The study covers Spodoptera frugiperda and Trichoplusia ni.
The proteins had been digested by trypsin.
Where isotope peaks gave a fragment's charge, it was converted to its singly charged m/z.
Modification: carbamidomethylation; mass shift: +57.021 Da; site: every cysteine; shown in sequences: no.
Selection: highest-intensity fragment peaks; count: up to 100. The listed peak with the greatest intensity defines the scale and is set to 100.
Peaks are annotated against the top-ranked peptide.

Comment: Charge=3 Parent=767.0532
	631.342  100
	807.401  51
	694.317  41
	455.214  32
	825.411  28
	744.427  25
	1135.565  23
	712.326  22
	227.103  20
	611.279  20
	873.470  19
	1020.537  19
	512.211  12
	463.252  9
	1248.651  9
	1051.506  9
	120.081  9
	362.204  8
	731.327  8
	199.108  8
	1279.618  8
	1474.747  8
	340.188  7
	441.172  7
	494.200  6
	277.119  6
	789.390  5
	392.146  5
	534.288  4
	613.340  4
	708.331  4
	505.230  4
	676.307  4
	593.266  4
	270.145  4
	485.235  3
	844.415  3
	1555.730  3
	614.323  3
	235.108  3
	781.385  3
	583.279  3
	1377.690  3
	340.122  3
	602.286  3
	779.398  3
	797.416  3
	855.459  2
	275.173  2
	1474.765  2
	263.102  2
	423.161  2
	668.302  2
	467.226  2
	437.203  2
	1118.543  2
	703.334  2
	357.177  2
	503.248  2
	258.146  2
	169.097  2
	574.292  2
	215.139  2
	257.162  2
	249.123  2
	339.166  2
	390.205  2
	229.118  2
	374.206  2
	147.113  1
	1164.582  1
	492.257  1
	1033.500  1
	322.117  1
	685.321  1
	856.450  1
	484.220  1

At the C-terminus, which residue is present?
Lysine, symbol K.

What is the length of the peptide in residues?
21 residues.

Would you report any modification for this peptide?
No, there is none to report.

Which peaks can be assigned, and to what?
y(1) at 147.113, y(2) at 275.173, y(3) at 362.204, y(4) at 463.252, y(5) at 534.288, y(6) at 631.342, y(7) at 744.427, y(8) at 873.470, y(9) at 1020.537, y(10) at 1135.565, y(11) at 1248.651, y(12) at 1377.690, y(13) at 1474.747, b(3) at 340.122, b(4) at 441.172, b(5) at 512.211, b(6) at 611.279, b(7) at 712.326, b(8) at 825.411, b(10) at 1051.506, b(11) at 1164.582, b(12) at 1279.618, b(14) at 1555.730, y(2)-H2O at 257.162, y(2)-NH3 at 258.146, y(8)-H2O at 855.459, y(8)-NH3 at 856.450, y(10)-NH3 at 1118.543, b(3)-H2O at 322.117, b(4)-H2O at 423.161, b(5)-H2O at 494.200, b(6)-H2O at 593.266, b(7)-H2O at 694.317, b(8)-H2O at 807.401, b(10)-H2O at 1033.500, a(8) at 797.416, internal PA at 169.097, internal PE-CO at 199.108, internal TI at 215.139, internal PE at 227.103, internal LD at 229.118, internal DF-CO at 235.108, internal FE-CO at 249.123, internal DF at 263.102, internal PAT at 270.145, internal FE at 277.119, internal IPE at 340.188, internal PATS at 357.177, internal FEI at 390.205, internal DFE at 392.146, internal PELD at 455.214, internal PATSQ at 485.235, internal ELDF at 505.230, internal PELDF at 602.286, internal PELDFE at 731.327, Imm-F at 120.081

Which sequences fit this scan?
#1 SDHTAVTIPELDFEIPATSQK (very strong, 99%)

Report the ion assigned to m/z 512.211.
The m/z 512.211 peak is b(5), meaning the first 5 residues (SDHTA), charge 1+.

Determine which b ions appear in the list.
b3, b4, b5, b6, b7, b8, b10, b11, b12 and b14.